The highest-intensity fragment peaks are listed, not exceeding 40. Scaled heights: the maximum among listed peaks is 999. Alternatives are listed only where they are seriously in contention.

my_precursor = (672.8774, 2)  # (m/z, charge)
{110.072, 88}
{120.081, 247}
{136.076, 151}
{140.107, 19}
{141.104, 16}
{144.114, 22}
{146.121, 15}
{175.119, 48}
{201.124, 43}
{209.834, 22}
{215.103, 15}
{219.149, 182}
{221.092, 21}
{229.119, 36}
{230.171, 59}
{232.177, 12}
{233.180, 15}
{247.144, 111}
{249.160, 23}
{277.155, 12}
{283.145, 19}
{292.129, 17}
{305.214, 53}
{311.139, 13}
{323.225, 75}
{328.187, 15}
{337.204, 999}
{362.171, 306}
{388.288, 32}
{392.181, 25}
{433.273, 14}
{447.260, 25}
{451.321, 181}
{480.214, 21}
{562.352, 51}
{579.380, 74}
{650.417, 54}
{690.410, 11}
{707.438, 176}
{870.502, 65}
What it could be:
- FVDLYGAQK(tmtpro) (confident, 99%)
Mods: a TMTpro tag on K9; Explained intensity: 55%; Taxon: Homo sapiens
Ions assigned: 120.081 Imm-F, 136.076 Imm-Y, 201.124 DL-28 internal, 215.103 VD internal, 219.149 a2, 221.092 YG internal, 229.119 DL internal, 247.144 b2, 249.160 LY-28 internal, 277.155 LY internal, 292.129 YGA internal, 305.214 cleaved tag, 328.187 VDL internal, 362.171 b3, 392.181 DLY internal, 451.321 y1, 562.352 y2-17, 579.380 y2, 650.417 y3, 690.410 y4-17, 707.438 y4, 870.502 y5

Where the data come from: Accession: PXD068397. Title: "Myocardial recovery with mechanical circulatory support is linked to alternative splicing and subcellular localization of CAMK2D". The sample analysed here came from Homo sapiens. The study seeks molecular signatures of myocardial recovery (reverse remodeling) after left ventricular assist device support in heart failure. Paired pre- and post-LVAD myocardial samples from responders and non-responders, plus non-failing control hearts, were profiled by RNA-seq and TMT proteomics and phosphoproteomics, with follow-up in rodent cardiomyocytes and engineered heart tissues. Digestion protease: trypsin. Which instrument? Q Exactive HF-X. Fragments with a clear isotope pattern were recalculated as singly charged ions.